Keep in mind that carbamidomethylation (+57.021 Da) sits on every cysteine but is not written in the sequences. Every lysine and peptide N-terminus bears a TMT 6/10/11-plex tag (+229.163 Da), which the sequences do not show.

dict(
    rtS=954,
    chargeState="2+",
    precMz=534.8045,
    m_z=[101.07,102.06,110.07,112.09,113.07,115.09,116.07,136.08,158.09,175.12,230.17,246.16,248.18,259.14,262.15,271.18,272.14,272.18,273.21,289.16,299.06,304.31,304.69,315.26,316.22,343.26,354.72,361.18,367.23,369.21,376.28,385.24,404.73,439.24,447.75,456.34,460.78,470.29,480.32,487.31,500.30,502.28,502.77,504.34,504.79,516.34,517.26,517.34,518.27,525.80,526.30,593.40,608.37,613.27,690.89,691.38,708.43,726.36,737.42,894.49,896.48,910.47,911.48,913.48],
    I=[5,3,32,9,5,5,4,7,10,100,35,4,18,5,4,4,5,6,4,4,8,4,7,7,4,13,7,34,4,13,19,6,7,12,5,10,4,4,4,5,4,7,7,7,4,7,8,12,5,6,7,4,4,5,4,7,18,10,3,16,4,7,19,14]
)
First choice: ILHDADR
Estimated confidence: 0.80
Other contenders: none found
Fragment annotation:
  175.12 y1
  361.18 y3
  613.27 y5
  726.36 y6
  343.26 b1
  456.34 b2
  593.40 b3
  708.43 b4
  354.72 b4 2+
  894.49 b6
  447.75 b6 2+
  158.09 y1-NH3
  272.14 y2-H2O
  315.26 a1
  525.80 p-H2O 2+
  526.30 p-NH3 2+
  110.07 imm(H)
  112.09 imm(R-NH3)
  230.17 intact tag

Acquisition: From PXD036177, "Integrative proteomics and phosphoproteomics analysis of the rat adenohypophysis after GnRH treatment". Biological source: Rattus norvegicus. The sample: material: adenohypophysis; multiplexed conditions: negative control and GnRH (gonadorelin) treated. The proteins had been digested by trypsin. Tandem mass spectra were obtained on Q Exactive HF by means of HCD fragmentation.